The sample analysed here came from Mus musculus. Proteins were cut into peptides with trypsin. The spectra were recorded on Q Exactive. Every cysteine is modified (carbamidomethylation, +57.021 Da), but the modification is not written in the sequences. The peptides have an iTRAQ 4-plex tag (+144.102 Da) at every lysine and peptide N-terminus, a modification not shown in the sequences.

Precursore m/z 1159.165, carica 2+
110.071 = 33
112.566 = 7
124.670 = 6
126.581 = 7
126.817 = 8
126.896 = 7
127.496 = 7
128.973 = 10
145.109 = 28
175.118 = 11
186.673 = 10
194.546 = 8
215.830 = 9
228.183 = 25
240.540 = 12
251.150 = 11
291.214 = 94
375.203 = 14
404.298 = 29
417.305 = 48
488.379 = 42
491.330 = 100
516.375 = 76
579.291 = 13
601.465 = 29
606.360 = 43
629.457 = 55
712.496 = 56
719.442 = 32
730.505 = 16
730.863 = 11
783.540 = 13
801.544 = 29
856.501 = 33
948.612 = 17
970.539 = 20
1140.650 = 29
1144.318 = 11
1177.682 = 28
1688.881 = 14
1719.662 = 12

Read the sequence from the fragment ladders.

For the precursor at m/z 1159.165 in charge state 2+, the neutral mass is 2316.315 Da.

y ladder (C-terminus first), start = water + proton (19.018):
y1 291.214: +272.196 = K(+144.10)
y2 404.298: +113.084 = L/I
y3 491.330: +87.032 = S
y4 606.360: +115.030 = D
y5 719.442: +113.082 = L/I
y6 856.501: +137.059 = H
y7 970.539: +114.038 = N
y9 1140.650: +170.111 = a gap that may be A + V, or G + L/I (this step gives no order)
y? 1688.881: +548.231 = a stretch that the mass alone does not identify
What is left from the last y ion to MH+: 628.44 = a stretch that the mass alone does not identify

Start at 1.007 (a proton) and follow the b series from the N-terminus:
b1 417.305: +416.298 = K(+144.10) with the terminal +144.10
b2 516.375: +99.070 = V
b3 629.457: +113.082 = L/I
b4 730.505: +101.048 = T
b5 801.544: +71.039 = A
b6 948.612: +147.068 = F
b8 1177.682: +229.070 = a gap that may be D + N (this step gives no order)

Combined: KVLTAF[229.070][170.111]NHLDSLK. These steps give only the mass of each gap. L stands for leucine or isoleucine, which have the same mass.

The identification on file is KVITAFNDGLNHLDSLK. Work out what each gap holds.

229.070 Da is ND, whose residues add up to 229.070.
170.111 Da is GL, whose residues add up to 170.106.
The whole peptide comes to 2316.317 Da, against 2316.315 measured.

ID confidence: very high
Peak annotations:
- imm(H), 110.071
- tag ion, 145.109
- HL internal, 251.150
- y1, 291.214
- y2, 404.298
- b1, 417.305
- a2, 488.379
- y3, 491.330
- b2, 516.375
- a3, 601.465
- y4, 606.360
- b3, 629.457
- b4-H2O, 712.496
- y5, 719.442
- b4, 730.505
- b5-H2O, 783.540
- b5, 801.544
- y6, 856.501
- b6, 948.612
- y7, 970.539
- y9, 1140.650
- b8, 1177.682
- y14, 1688.881